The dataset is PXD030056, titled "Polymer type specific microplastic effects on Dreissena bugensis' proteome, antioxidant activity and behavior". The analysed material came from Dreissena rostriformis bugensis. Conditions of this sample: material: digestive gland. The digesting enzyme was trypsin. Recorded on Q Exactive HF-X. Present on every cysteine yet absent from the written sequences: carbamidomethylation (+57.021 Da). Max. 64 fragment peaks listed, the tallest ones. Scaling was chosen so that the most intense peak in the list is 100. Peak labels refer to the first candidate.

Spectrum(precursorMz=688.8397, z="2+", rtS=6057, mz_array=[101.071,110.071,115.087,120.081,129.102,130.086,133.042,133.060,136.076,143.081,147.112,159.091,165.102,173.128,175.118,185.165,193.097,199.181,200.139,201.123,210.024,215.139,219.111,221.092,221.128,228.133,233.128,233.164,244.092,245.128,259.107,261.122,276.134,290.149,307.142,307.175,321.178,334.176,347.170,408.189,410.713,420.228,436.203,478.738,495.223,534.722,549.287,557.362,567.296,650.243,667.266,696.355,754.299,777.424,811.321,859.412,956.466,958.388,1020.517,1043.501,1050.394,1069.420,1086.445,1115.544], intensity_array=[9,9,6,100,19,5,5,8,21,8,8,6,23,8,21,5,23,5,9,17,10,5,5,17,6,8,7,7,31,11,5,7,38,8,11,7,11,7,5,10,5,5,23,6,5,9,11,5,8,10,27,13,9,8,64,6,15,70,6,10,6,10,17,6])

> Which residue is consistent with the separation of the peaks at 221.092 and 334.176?
The gap amounts to 113.084; the matching residue is leucine or isoleucine (L/I) at residue mass 113.084.

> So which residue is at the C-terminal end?
The residue is lysine (K).

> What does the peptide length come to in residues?
The peptide has 12 residues.

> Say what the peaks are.
ion	m/z
y1 +K	147.112
y3 +SS	321.178
y4 +N(deam)	436.203
y5 +I	549.287
y6 +F	696.355
y7 +Y	859.412
y8 +P	956.466
y8^2	478.738
y9 +S	1043.501
b2 +GY	221.092
b3 +I	334.176
y1-H2O	129.102
y1-NH3	130.086
a2	193.097
internal PYF	408.189
internal SPYF	495.223
F immonium	120.081
Y immonium	136.076

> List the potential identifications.
GYISPYFIN(deam)SSK [99%]

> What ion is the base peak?
The ion F immonium gives the peak at m/z 120.081; it corresponds to the immonium ion of phenylalanine.

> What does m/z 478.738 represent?
The ion at m/z 478.738 is y8^2, corresponding to the last 8 residues (PYFINSSK), charge 2+.

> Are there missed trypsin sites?
There are none.

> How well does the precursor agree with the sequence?
Against the calculated m/z of 688.8403, the error is -0.8 ppm.